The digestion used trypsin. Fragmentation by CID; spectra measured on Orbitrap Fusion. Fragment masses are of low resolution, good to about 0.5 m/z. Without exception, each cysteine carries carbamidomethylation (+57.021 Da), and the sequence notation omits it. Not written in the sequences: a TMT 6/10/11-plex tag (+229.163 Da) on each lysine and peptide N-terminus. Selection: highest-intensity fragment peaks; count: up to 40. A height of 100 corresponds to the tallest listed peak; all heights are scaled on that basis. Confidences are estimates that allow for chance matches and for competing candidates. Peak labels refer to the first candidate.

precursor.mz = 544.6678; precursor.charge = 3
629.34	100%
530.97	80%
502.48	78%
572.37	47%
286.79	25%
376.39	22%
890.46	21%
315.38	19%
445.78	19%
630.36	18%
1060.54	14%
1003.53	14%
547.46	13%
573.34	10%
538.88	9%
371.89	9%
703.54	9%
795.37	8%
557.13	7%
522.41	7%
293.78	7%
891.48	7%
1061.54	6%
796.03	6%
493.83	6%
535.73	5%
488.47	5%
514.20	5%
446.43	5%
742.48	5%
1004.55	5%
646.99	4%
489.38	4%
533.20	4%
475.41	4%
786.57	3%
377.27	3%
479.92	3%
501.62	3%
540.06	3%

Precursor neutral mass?
1630.982 Da, calculated as (m/z − 1.00728) × 3.

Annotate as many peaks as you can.
286.79 [y(3)++]; 315.38 [y(4)++]; 371.89 [y(5)++]; 376.39 [y(1)+]; 445.78 [b(6)++]; 475.41 [y(2)+]; 502.48 [b(7)++]; 530.97 [b(8)++]; 538.88 [prec-H2O+++]; 547.46 [b(3)+]; 572.37 [y(3)+]; 573.34 [y(3)+ isotope]; 629.34 [y(4)+]; 742.48 [y(5)+]; 890.46 [b(6)+]; 891.48 [b(6)+ isotope]; 1003.53 [b(7)+]; 1004.55 [b(7)+ isotope]; 1060.54 [b(8)+]; 1061.54 [b(8)+ isotope]

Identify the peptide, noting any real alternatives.
* FAVTNQIGPVK (firm)

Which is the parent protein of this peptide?
Nidogen-2 (NID2, Q14112), residues 742 to 752.

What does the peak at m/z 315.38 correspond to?
Ion: y(4)++. m/z: 315.38. Corresponds to the last 4 residues (GPVK), charge 2+.